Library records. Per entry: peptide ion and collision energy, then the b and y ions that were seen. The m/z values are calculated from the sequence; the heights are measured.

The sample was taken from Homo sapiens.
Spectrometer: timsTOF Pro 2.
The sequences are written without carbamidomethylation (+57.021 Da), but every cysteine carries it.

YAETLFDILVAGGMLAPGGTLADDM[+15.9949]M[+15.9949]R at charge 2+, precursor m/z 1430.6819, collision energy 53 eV
469.190 (rel. int. 27) = y3+
584.217 (rel. int. 100) = y4+
725.350 (rel. int. 45) = b6+
953.461 (rel. int. 11) = b8+
1165.614 (rel. int. 43) = b10+
1195.508 (rel. int. 36) = y11+
1236.651 (rel. int. 11) = b11+
1266.545 (rel. int. 29) = y12+
1510.670 (rel. int. 11) = y14+
1665.856 (rel. int. 42) = b16+

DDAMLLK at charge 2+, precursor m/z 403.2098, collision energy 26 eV
231.061 (rel. int. 27) = b2+
260.197 (rel. int. 28) = y2+
302.098 (rel. int. 13) = b3+
373.281 (rel. int. 40) = y3+
433.139 (rel. int. 37) = b4+
504.321 (rel. int. 100) = y4+
575.359 (rel. int. 64) = y5+
690.385 (rel. int. 67) = y6+

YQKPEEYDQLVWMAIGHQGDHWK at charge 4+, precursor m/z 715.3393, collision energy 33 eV
292.129 (rel. int. 30) = b2+
333.192 (rel. int. 34) = y2+
420.224 (rel. int. 50) = b3+
454.212 (rel. int. 31) = y7++
469.716 (rel. int. 18) = b7++
470.251 (rel. int. 30) = y3+
482.723 (rel. int. 71) = y8++
527.230 (rel. int. 45) = b8++
539.265 (rel. int. 66) = y9++
574.783 (rel. int. 63) = y10++
585.278 (rel. int. 57) = y4+
591.259 (rel. int. 78) = b9++
640.304 (rel. int. 26) = y11++
642.299 (rel. int. 11) = y5+
646.320 (rel. int. 7) = b5+
647.801 (rel. int. 43) = b10++
697.335 (rel. int. 31) = b11++
733.343 (rel. int. 100) = y12++
770.358 (rel. int. 43) = y6+
775.362 (rel. int. 40) = b6+
782.878 (rel. int. 41) = y13++
839.420 (rel. int. 40) = y14++
855.895 (rel. int. 14) = b13++
891.414 (rel. int. 16) = b14++
903.449 (rel. int. 18) = y15++
907.417 (rel. int. 29) = y7+
938.425 (rel. int. 16) = b7+
960.962 (rel. int. 45) = y16++
964.438 (rel. int. 7) = y8+
1053.452 (rel. int. 27) = b8+
1077.522 (rel. int. 36) = y9+
1148.560 (rel. int. 15) = y10+
1181.511 (rel. int. 35) = b9+
1220.063 (rel. int. 23) = y20++
1279.600 (rel. int. 29) = y11+
1294.595 (rel. int. 19) = b10+
1393.663 (rel. int. 17) = b11+

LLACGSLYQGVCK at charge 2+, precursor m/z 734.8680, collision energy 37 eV
227.175 (rel. int. 22) = b2+
298.213 (rel. int. 67) = b3+
307.143 (rel. int. 18) = y2+
406.212 (rel. int. 39) = y3+
458.243 (rel. int. 22) = b4+
463.233 (rel. int. 53) = y4+
591.292 (rel. int. 87) = y5+
602.297 (rel. int. 42) = b6+
715.381 (rel. int. 9) = b7+
754.355 (rel. int. 9) = y6+
867.439 (rel. int. 57) = y7+
954.471 (rel. int. 46) = y8+
1011.493 (rel. int. 100) = y9+
1162.593 (rel. int. 19) = b11+
1171.523 (rel. int. 90) = y10+
1242.561 (rel. int. 61) = y11+
1355.645 (rel. int. 19) = y12+

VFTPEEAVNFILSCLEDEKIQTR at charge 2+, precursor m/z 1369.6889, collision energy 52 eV
517.309 (rel. int. 100) = y4+
774.447 (rel. int. 49) = y6+
889.474 (rel. int. 16) = y7+
1131.600 (rel. int. 14) = y9+
1360.715 (rel. int. 14) = b12+
1607.777 (rel. int. 28) = b14+

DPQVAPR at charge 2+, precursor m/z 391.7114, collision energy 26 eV
272.172 (rel. int. 78) = y2+
341.146 (rel. int. 67) = b3+
343.209 (rel. int. 100) = y3+
440.214 (rel. int. 77) = b4+
442.277 (rel. int. 96) = y4+
667.389 (rel. int. 12) = y6+

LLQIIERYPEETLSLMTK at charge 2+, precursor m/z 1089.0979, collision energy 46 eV
355.234 (rel. int. 21) = b3+
379.201 (rel. int. 100) = y3+
579.317 (rel. int. 63) = y5+
793.449 (rel. int. 38) = y7+
866.546 (rel. int. 58) = b7+
1029.609 (rel. int. 50) = b8+
1384.747 (rel. int. 21) = b11+
1467.751 (rel. int. 52) = y12+
1485.795 (rel. int. 40) = b12+
1598.879 (rel. int. 50) = b13+

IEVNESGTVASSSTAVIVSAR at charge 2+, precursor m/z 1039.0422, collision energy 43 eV
243.134 (rel. int. 62) = b2+
333.188 (rel. int. 78) = y3+
342.202 (rel. int. 59) = b3+
432.257 (rel. int. 58) = y4+
456.245 (rel. int. 83) = b4+
545.341 (rel. int. 58) = y5+
585.288 (rel. int. 74) = b5+
644.409 (rel. int. 36) = y6+
672.320 (rel. int. 99) = b6+
729.341 (rel. int. 30) = b7+
816.494 (rel. int. 45) = y8+
830.389 (rel. int. 61) = b8+
903.526 (rel. int. 39) = y9+
929.457 (rel. int. 67) = b9+
990.558 (rel. int. 100) = y10+
1000.495 (rel. int. 16) = b10+
1077.590 (rel. int. 84) = y11+
1087.527 (rel. int. 16) = b11+
1148.627 (rel. int. 52) = y12+
1247.695 (rel. int. 68) = y13+
1405.765 (rel. int. 14) = y15+
1433.675 (rel. int. 32) = b15+
1492.797 (rel. int. 14) = y16+